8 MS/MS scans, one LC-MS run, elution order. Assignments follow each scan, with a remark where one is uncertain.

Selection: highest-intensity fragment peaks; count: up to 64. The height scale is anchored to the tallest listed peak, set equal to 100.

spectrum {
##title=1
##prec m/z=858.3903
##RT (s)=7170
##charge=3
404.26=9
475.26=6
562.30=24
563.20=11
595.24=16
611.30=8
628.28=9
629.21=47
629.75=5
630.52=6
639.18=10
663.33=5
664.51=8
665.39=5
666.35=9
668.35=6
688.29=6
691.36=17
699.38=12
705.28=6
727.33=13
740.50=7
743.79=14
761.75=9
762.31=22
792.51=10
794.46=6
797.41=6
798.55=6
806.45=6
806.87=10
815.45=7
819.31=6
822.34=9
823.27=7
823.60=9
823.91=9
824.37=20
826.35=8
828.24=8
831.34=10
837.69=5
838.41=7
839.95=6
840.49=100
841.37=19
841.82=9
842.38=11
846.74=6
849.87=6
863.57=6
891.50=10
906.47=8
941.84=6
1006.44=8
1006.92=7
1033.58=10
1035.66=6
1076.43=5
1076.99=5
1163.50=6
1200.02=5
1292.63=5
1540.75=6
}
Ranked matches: {"[TMTpro]-SEAAEAGN[Deamidated]GAETM[Oxidation]AAEAESAQTR": "good, 95%"}
PTMs: a TMTpro tag on the N-terminus, deamidation on N8 and oxidation on M13; From protein: A-kinase anchor protein 8 (AKAP8, O43823); Species: Homo sapiens; Order not fixed by the main ion series: S1-A4, G7-N8, G9-E11, T12-M13, Q21-T22
Assigned peaks: [(404.26, "y3"), (475.26, "y4"), (562.30, "y5"), (563.20, "y5 isotope"), (663.33, "b4"), (691.36, "y6"), (762.31, "y7"), (792.51, "b5"), (797.41, "b14-H2O++"), (806.45, "b14++"), (841.82, "b15++"), (863.57, "b6"), (891.50, "y8 or y18++"), (906.47, "b16++"), (1006.44, "b18++"), (1033.58, "y10"), (1035.66, "b8"), (1200.02, "b22++"), (1292.63, "b11"), (1540.75, "b13")]

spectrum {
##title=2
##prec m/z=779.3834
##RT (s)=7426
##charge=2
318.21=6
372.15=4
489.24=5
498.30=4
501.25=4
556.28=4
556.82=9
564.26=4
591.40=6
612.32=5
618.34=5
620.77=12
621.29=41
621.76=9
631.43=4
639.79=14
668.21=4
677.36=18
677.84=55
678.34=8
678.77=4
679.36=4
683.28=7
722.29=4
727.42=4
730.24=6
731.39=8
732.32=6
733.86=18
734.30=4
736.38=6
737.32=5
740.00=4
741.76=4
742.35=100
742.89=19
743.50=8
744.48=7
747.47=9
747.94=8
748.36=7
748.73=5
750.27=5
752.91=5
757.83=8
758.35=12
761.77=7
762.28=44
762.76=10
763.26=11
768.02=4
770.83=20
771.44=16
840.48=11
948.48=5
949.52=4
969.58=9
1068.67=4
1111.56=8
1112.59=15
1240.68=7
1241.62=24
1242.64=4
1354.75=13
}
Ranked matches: {"[TMTpro]-ALEESNYELEG": "good, 85%"}
PTMs: a TMTpro tag on the N-terminus; From protein: Keratin, type I cytoskeletal 10 (KRT10, P13645); Species: Homo sapiens; Cleavage: one end was not made by the enzyme; Order not fixed by the main ion series: A1-L2, S5-N6, L9-G11
Assigned peaks: [(318.21, "y3"), (489.24, "b2"), (618.34, "b3"), (747.47, "b4"), (948.48, "b6"), (949.52, "b6 isotope"), (1111.56, "b7"), (1240.68, "b8")]

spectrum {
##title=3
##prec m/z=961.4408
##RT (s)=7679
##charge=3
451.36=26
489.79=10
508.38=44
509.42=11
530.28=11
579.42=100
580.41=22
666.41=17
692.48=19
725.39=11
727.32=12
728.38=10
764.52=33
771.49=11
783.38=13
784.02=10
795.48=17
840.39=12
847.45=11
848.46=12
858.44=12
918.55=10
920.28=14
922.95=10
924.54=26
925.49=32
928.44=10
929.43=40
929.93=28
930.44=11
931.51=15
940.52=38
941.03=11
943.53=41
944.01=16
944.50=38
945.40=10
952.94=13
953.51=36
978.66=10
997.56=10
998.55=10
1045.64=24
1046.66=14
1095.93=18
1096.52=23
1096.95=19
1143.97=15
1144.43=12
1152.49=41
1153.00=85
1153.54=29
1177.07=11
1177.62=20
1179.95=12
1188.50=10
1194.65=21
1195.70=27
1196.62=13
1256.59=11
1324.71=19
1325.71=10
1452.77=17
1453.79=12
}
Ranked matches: {"EGDEVGTGITDDNEDENSANQIAGK[TMTpro]": "good, 90%"}
PTMs: a TMTpro tag on K25; From protein: Integrator complex subunit 14 (INTS14, Q96SY0); Species: Homo sapiens; Order not fixed by the main ion series: E1-V5, G6-I9, T10-D12, N13-Q21
Assigned peaks: [(451.36, "y1"), (508.38, "y2"), (509.42, "y2 isotope"), (530.28, "b5"), (579.42, "y3"), (580.41, "y3 isotope"), (692.48, "y4"), (727.32, "b8-H2O"), (840.39, "b9-H2O"), (847.45, "y13++"), (858.44, "b9"), (953.51, "y15-H2O++"), (1095.93, "b21++"), (1152.49, "b22++"), (1177.07, "y20++")]

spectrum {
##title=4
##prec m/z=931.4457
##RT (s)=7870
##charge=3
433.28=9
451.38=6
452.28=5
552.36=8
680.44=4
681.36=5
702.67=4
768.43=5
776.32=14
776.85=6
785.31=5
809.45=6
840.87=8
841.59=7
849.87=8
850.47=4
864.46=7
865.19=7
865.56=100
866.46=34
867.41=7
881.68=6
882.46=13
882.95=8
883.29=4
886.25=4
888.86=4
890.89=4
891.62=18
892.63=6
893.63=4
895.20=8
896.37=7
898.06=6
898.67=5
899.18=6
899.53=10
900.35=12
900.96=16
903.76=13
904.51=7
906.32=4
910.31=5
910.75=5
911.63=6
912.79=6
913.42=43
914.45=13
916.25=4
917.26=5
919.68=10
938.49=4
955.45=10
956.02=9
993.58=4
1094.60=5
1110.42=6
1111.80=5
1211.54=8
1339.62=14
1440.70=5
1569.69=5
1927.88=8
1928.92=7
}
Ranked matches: {"[TMTpro]-M[Oxidation]LDEEGDTQTEETQPSETK[TMTpro]": "firm, 99%"}
PTMs: a TMTpro tag on the N-terminus, oxidation on M1 and a TMTpro tag on K19; From protein: Eukaryotic translation initiation factor 2 subunit 2 (EIF2S2, P20042); Species: Homo sapiens; Cleavage: one end was not made by the enzyme; Order not fixed by the main ion series: L2-D3
Assigned peaks: [(433.28, "y1-H2O or y5++"), (451.38, "y1"), (452.28, "b1"), (552.36, "y2"), (680.44, "b3"), (681.36, "y3"), (768.43, "y4"), (776.32, "b11-H2O++"), (785.31, "b11++"), (809.45, "b4"), (840.87, "b12-H2O++"), (849.87, "b12++"), (865.56, "y5"), (866.46, "y5 isotope"), (891.62, "b13-H2O++"), (899.53, "y13++"), (900.35, "b13++"), (919.68, "y14-NH3++"), (938.49, "b5"), (955.45, "b14-H2O++"), (993.58, "y6"), (1094.60, "y7"), (1110.42, "b7"), (1211.54, "b8"), (1339.62, "b9"), (1440.70, "b10"), (1569.69, "b11"), (1927.88, "b14"), (1928.92, "b14 isotope")]

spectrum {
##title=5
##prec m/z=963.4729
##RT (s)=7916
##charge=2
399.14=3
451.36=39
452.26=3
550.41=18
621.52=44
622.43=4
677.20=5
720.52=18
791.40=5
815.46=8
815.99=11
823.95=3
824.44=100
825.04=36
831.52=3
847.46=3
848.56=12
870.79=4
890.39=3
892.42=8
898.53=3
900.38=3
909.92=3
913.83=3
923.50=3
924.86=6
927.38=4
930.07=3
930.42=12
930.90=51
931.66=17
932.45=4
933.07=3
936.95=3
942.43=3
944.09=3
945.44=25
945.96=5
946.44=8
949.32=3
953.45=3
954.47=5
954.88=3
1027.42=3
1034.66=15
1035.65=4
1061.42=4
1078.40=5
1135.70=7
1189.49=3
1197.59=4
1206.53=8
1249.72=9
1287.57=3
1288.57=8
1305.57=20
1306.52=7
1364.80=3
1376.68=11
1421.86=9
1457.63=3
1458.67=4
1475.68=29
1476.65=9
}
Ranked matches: {"YDPEGDNTGEQVAVK[TMTpro]": "firm, 99%"}
PTMs: a TMTpro tag on K15; From protein: Tyrosine-protein kinase JAK1 (JAK1, P23458); Species: Homo sapiens; Order not fixed by the main ion series: Y1-D2, P3-E4
Assigned peaks: [(451.36, "y1"), (452.26, "y1 isotope"), (550.41, "y2"), (621.52, "y3"), (622.43, "y3 isotope"), (677.20, "b6"), (720.52, "y4"), (791.40, "b7"), (824.44, "y13++"), (831.52, "y5-NH3"), (848.56, "y5"), (892.42, "b8"), (949.32, "b9"), (954.47, "p-H2O++"), (1034.66, "y7"), (1035.65, "y7 isotope"), (1061.42, "b10-NH3"), (1078.40, "b10"), (1135.70, "y8"), (1189.49, "b11-NH3"), (1206.53, "b11"), (1249.72, "y9"), (1287.57, "b12-H2O"), (1288.57, "b12-NH3"), (1305.57, "b12"), (1306.52, "b12 isotope"), (1364.80, "y10"), (1376.68, "b13"), (1421.86, "y11"), (1457.63, "b14-H2O"), (1458.67, "b14-NH3"), (1475.68, "b14"), (1476.65, "b14 isotope")]

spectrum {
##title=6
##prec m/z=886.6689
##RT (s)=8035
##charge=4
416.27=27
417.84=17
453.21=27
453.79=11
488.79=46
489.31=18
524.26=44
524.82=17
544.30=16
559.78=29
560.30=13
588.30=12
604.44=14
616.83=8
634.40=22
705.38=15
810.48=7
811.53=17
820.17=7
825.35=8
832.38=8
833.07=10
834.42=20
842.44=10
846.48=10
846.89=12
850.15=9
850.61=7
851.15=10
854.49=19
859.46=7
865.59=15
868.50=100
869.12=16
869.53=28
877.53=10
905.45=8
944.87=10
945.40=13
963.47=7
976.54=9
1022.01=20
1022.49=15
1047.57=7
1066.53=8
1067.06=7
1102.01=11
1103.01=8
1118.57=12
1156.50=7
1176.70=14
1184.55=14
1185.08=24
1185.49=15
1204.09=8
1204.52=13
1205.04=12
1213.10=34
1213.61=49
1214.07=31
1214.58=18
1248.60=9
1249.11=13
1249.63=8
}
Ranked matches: {"[TMTpro]-EAEAEAAAAGGEQEAQATAAAGEGDNGPGLQGPSR via the M+1 peak": "fair, 80%", "[TMTpro]-EAEAEAAAAGGEQEAQATAAAGEGDN[Deamidated]GPGLQGPSR": "speculative, 10%"}
The 1 Da shift has two readings: isotope or deamidation.
From protein: NAD-dependent protein deacetylase sirtuin-1 (SIRT1, Q96EB6); Species: Homo sapiens
Assigned peaks (top candidate): [(416.27, "y4"), (488.79, "b7++"), (524.26, "b8++"), (544.30, "y5"), (634.40, "b3"), (705.38, "b4"), (811.53, "y8"), (834.42, "b5"), (850.61, "y9-H2O"), (868.50, "y9"), (877.53, "a6"), (905.45, "b6"), (976.54, "b7"), (1022.01, "b19-H2O++"), (1047.57, "b8"), (1066.53, "b20++"), (1102.01, "b21++"), (1118.57, "b9"), (1156.50, "y24++"), (1184.55, "y25++"), (1213.10, "y26++"), (1248.60, "y27++")]

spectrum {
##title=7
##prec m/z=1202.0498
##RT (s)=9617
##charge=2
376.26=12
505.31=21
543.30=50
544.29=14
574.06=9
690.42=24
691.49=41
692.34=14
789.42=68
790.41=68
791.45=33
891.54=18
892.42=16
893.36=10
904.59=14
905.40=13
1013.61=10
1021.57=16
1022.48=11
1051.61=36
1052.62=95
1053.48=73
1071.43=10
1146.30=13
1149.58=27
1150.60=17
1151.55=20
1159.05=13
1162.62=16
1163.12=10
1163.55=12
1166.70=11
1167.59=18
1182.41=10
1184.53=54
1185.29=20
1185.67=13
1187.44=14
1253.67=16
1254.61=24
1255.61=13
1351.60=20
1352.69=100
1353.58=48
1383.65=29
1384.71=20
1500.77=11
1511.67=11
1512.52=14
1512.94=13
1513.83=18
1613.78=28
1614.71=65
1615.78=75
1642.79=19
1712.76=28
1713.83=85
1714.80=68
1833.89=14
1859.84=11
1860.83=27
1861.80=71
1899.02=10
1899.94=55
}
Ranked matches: {"[TMTpro]-AEGEAEEESDFDVFPSSPR via the M+1 peak": "firm, 99%"}
PTMs: a TMTpro tag on the N-terminus; From protein: Hsp90 co-chaperone Cdc37-like 1 (CDC37L1, Q7L3B6); Species: Homo sapiens; Order not fixed by the main ion series: G3-E4, A5-E6, P15-R19
Assigned peaks: [(376.26, "b1"), (505.31, "b2"), (543.30, "y5"), (690.42, "y6"), (691.49, "b4"), (692.34, "b4 isotope"), (789.42, "y7"), (891.54, "b6"), (904.59, "y8"), (1051.61, "y9"), (1149.58, "b8"), (1150.60, "b8 isotope"), (1166.70, "y10"), (1253.67, "y11"), (1351.60, "b10"), (1511.67, "y13"), (1613.78, "b12"), (1712.76, "b13"), (1859.84, "b14")]

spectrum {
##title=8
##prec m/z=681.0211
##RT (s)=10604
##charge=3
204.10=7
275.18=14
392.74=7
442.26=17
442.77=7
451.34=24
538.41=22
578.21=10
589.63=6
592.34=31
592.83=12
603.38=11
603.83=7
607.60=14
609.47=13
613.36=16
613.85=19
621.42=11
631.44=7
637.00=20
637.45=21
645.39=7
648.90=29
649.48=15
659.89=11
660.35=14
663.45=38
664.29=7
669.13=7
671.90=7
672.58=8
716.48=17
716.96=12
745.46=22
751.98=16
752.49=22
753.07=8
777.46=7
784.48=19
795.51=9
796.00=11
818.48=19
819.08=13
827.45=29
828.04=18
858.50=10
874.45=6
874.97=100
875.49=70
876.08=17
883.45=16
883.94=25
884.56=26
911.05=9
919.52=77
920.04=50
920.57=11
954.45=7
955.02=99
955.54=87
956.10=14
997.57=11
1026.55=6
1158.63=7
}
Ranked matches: {"[TMTpro]-VCNYVNWIQQTIAAN": "good, 90%"}
PTMs: a TMTpro tag on the N-terminus; From protein: Trypsin (P00761); Species: Sus scrofa; Order not fixed by the main ion series: V1-N3, Q9-T11
Assigned peaks: [(204.10, "y2"), (275.18, "y3"), (392.74, "b4++"), (592.34, "b7++"), (603.38, "b3-H2O"), (621.42, "b3"), (648.90, "b8++"), (745.46, "y7"), (784.48, "b4"), (818.48, "b11-H2O++"), (827.45, "b11++"), (858.50, "y8"), (874.97, "b12-H2O++"), (883.45, "b5"), (883.94, "b12++"), (919.52, "b13++"), (955.02, "b14++"), (997.57, "b6"), (1026.55, "y9-H2O"), (1158.63, "y10")]

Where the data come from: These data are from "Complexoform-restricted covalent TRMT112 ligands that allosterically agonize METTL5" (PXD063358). Organism: Homo sapiens. Ramos cells treated with competitors (50 µM, 3 h) then alkyne probes (10 µM, 1 h); lysate click-conjugated to biotin-azide, streptavidin-enriched, on-bead trypsin digest, TMT labelled, fractionated; C18 nanoLC, Orbitrap MS3-based TMT quantification. Sample conditions: strain: Ramos; material: cells; extract: streptavidin enrichment of probe-labelled proteins (protein-directed ABPP); method: TMT multiplex, MS3, Orbitrap; multiplexed conditions: DMSO or competitors FWG-1A, FWG-1B, FWG-2A, FWG-2B (50 µM, 3 h) followed by alkyne probes FWG-3A, FWG-3B, FWG-4A, FWG-4B (10 µM, 1 h); fraction: 02. enzyme=trypsin. Which fragmentation method? CID. Fragment tolerance: 0.5 m/z.